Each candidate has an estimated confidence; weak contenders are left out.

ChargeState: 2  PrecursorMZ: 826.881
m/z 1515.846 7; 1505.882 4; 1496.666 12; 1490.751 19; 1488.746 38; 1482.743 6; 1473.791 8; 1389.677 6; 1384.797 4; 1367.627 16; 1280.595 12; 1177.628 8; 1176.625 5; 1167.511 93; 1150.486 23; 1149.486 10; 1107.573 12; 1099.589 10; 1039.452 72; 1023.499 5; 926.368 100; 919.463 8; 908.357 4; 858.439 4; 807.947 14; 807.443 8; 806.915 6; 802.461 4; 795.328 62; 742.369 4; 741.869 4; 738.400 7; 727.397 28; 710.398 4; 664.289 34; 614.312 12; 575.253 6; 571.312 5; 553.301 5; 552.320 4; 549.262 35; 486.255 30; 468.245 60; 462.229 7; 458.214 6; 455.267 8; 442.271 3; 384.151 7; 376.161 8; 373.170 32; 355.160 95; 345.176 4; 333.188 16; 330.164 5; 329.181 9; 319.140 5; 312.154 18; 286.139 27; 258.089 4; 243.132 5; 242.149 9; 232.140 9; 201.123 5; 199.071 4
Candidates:
* [Carbamyl]-IESIQLMMDSETGR, 0.99
Molecular formula: C66H113N19O26S2
Protein match: RNA-binding protein 39 (RBM39, Q14498)
Position in protein: 276-289
Organism: Homo sapiens
Observed mass: 1651.747 Da
Identified fragments: 201.123: SI internal, 232.140: y2, 242.149: IQ internal, 286.139: b2, 312.154: ESI-H2O internal, 329.181: SIQ internal, 330.164: ESI internal, 333.188: y3, 345.176: a3, 355.160: b3-H2O, 373.170: b3, 462.229: y4, 468.245: b4-H2O, 486.255: b4, 549.262: y5, 575.253: y10-H2O 2+, 614.312: b5, 664.289: y6, 727.397: b6, 795.328: y7, 858.439: b7, 908.357: y8-H2O, 926.368: y8, 1039.452: y9, 1150.486: y10-NH3, 1167.511: y10, 1280.595: y11, 1367.627: y12, 1496.666: y13

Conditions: The sample analysed here came from Homo sapiens. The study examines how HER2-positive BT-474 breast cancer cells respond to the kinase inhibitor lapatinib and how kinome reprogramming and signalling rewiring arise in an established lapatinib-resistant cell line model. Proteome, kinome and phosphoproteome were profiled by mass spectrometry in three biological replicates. Experimental condition: strain: BT-474; material: cultured breast cancer cells; extract: full proteome, hydrophilic strong anion exchange fractionation; fraction: 14. Digestion of the proteins employed trypsin. Fragmented using HCD.